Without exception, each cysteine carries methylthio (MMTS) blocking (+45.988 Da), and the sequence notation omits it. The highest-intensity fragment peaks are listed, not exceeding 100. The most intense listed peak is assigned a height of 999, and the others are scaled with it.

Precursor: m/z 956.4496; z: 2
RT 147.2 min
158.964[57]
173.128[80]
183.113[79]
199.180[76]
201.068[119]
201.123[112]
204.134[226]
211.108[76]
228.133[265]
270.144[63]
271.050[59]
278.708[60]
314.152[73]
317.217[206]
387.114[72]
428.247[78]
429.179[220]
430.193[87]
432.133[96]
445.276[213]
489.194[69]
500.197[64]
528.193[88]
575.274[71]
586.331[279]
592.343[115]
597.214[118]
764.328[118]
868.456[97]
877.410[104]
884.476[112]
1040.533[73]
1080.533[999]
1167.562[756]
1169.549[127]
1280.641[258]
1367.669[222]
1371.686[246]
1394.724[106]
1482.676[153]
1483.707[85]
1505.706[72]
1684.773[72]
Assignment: LNSDDSLSPDEFFQLGK - confident, 99%
Modifications: none; Error: -2.7 ppm; Intensity explained: 62%; Protein: Vacuole transporter chaperone complex subunit 5 (VTC5, P38966); Protein positions: 574-590; Species: Saccharomyces cerevisiae; Precursor neutral mass: 1910.885 Da; Order not fixed by the main ion series: L1-N2, S3-D4, P9-D10, E11-F12, G16-K17
Fragment assignments: 173.128 (int. SL-CO), 183.113 (int. SL-H2O), 201.123 (int. SL), 204.134 (y2), 211.108 (b2-NH3), 228.133 (b2), 317.217 (y3), 428.247 (y4-NH3), 430.193 (b4), 432.133 (int. NSDD), 445.276 (y4), 489.194 (int. PDEF), 528.193 (b5-NH3), 592.343 (y5), 868.456 (y7), 1080.533 (y9), 1167.562 (y10), 1280.641 (y11), 1367.669 (y12), 1684.773 (y15)

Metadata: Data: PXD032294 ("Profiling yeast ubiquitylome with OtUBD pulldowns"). Organism: Saccharomyces cerevisiae. Conditions of this sample: material: whole cell lysate, affinity pulldown eluate; medium: YPD; time: mid-exponential phase. Protein digestion was performed with trypsin. For these measurements the instrument was Q Exactive.